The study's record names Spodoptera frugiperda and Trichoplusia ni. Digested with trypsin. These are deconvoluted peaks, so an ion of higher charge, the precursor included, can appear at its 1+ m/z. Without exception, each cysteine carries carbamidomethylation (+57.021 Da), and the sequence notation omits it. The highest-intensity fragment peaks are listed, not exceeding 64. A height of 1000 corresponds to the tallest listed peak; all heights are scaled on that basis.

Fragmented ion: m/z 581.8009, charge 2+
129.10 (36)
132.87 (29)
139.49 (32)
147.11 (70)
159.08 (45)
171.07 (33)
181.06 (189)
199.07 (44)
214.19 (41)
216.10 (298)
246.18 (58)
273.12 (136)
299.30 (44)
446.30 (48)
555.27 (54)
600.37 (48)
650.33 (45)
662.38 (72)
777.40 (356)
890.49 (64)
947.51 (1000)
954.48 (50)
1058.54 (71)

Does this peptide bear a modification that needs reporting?
None.

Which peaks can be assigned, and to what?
[(147.11, "y(1)"), (246.18, "y(2)"), (446.30, "y(4)"), (662.38, "y(6)"), (777.40, "y(7)"), (890.49, "y(8)"), (947.51, "y(9)"), (216.10, "b(2)"), (273.12, "b(3)"), (129.10, "y(1)-H2O"), (1058.54, "y(10)-NH3"), (199.07, "b(2)-NH3")]

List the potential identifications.
SQGLDSESIVK (99%)

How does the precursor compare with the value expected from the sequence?
Error in ppm: -0.4 (calculated m/z 581.8011).

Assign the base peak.
The peak at m/z 947.51 is assigned to y(9), which represents the last 9 residues (GLDSESIVK), charge 1+.

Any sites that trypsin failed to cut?
No missed sites.